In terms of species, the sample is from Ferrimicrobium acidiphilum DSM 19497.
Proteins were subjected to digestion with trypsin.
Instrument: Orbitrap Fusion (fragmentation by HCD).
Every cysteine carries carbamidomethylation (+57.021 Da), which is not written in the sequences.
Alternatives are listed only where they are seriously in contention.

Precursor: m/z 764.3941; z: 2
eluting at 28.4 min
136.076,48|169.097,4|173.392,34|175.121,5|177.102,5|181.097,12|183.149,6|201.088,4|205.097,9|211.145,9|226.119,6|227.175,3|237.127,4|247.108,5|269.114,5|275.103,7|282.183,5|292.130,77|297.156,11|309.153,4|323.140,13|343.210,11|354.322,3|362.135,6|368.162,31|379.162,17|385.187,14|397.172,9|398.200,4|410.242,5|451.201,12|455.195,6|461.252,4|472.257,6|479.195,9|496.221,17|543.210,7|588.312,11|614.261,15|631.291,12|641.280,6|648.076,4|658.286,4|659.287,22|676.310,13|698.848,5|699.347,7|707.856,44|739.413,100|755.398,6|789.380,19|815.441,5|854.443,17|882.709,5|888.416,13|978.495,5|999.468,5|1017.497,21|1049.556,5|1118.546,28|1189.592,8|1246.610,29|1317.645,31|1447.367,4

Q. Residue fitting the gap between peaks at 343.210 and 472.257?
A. The spacing of 129.047 matches glutamate (E), whose residue mass is 129.043.

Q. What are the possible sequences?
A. LPAGATYDPGIEPAR (high)

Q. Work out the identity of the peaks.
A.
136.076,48 imm. Y|169.097,4 internal PA|173.392,34 n/a|175.121,5 y1|177.102,5 n/a|181.097,12 n/a|183.149,6 a2|201.088,4 n/a|205.097,9 n/a|211.145,9 b2|226.119,6 internal PAG|227.175,3 n/a|237.127,4 n/a|247.108,5 n/a|269.114,5 n/a|275.103,7 n/a|282.183,5 b3|292.130,77 n/a|297.156,11 internal PAGA|309.153,4 n/a|323.140,13 n/a|343.210,11 y3|354.322,3 n/a|362.135,6 n/a|368.162,31 n/a|379.162,17 n/a|385.187,14 n/a|397.172,9 n/a|398.200,4 n/a|410.242,5 b5|451.201,12 n/a|455.195,6 n/a|461.252,4 n/a|472.257,6 y4|479.195,9 n/a|496.221,17 n/a|543.210,7 n/a|588.312,11 n/a|614.261,15 n/a|631.291,12 n/a|641.280,6 n/a|648.076,4 n/a|658.286,4 n/a|659.287,22 n/a|676.310,13 n/a|698.848,5 y14-H2O++|699.347,7 y14-NH3++|707.856,44 y14++|739.413,100 y7|755.398,6 p-H2O++|789.380,19 b8|815.441,5 n/a|854.443,17 y8|882.709,5 n/a|888.416,13 n/a|978.495,5 n/a|999.468,5 n/a|1017.497,21 y9|1049.556,5 n/a|1118.546,28 y10|1189.592,8 y11|1246.610,29 y12|1317.645,31 y13|1447.367,4 n/a